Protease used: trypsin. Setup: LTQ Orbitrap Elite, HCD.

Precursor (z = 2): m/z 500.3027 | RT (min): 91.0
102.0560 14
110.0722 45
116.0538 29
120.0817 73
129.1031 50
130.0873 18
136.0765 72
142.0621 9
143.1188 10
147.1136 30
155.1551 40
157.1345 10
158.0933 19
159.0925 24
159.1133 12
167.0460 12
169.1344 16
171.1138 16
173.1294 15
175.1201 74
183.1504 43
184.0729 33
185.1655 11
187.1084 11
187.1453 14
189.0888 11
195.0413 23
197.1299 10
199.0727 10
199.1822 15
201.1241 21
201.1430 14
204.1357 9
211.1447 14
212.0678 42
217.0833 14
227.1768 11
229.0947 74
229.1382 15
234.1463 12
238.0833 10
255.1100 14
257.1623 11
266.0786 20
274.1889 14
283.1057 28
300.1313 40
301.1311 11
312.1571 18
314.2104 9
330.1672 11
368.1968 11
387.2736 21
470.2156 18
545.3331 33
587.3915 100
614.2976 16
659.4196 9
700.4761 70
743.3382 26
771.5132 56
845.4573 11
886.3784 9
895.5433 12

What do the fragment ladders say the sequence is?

The precursor is at m/z 500.3027, its charge is 2+, and its neutral mass is 998.591 Da.

Here is the y series, read from the C-terminus and starting from water plus a proton (19.018):
y1 175.1201: +156.1023 = R
y2 274.1889: +99.0688 = V
y3 387.2736: +113.0847 = L/I
y5 587.3915: +200.1179 = a gap that fits L/I + S, or T + V (order open)
y6 700.4761: +113.0846 = L/I
y7 771.5132: +71.0371 = A
From the end of the y ladder to the whole peptide (MH+): 228.08 = a gap that fits M + P, or N + N (order open)

With a proton (1.007) as the starting point, the b ladder from the N-terminus reads:
b2 229.0947: +228.0874 = a gap that fits M + P, or N + N (order open)
b3 300.1313: +71.0366 = A

Reading, N- to C-terminus: <gap 228.0874>AL<gap 200.1179>LVR (unresolved stretches are given as masses). Mass does not tell L from I, so L stands for either.

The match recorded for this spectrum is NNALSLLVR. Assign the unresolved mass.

228.0874: NN, 228.086 by calculation
200.1179: SL, 200.116 by calculation
The whole peptide comes to 998.587 Da, against 998.591 measured.

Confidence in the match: 0.99
Explained peaks:
587.39  y5+
175.12  y1+
229.09  b2+
700.48  y6+
771.51  y7+
212.07  b2-NH3+
300.13  b3+
283.11  b3-NH3+
387.27  y3+
158.09  y1-NH3+
274.19  y2+
257.16  y2-NH3+
314.21  internal LSL